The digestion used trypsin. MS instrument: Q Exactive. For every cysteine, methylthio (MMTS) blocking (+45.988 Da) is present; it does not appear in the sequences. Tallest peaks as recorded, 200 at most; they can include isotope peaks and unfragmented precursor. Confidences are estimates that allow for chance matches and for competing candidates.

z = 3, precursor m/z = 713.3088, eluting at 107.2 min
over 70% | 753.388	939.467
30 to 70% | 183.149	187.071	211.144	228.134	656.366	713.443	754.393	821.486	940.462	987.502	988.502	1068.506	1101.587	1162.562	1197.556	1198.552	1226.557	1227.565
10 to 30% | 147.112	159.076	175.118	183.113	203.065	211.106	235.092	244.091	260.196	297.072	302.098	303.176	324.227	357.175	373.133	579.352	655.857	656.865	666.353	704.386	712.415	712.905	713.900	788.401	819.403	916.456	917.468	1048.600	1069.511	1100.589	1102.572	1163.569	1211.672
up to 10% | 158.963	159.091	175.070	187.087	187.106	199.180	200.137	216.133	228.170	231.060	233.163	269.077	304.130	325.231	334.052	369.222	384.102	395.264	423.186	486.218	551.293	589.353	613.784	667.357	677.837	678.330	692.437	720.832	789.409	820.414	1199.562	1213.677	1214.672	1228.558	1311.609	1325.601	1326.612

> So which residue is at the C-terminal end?
Lysine, symbol K.

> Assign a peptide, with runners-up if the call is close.
1) ADDSCFVKPYM(+15.99)N(+0.98)DETVIK: firm

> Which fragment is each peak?
1226.557 y10, 187.071 b2, 1227.565 y10 isotope, 1162.562 y10-CH4SO, 1163.569 y10-CH4SO isotope, 147.112 y1, 159.076 a2, 260.196 y2, 302.098 b3, 819.403 y7, 704.386 y6, 677.837 y11²⁺, 589.353 y5, 613.784 y10²⁺, 1228.558 y10 2nd isotope

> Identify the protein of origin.
[NU+] prion formation protein 1 (NEW1, Q08972), residues 492 to 509.

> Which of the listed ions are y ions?
y1, y2, y5, y6, y7, y10 and y11.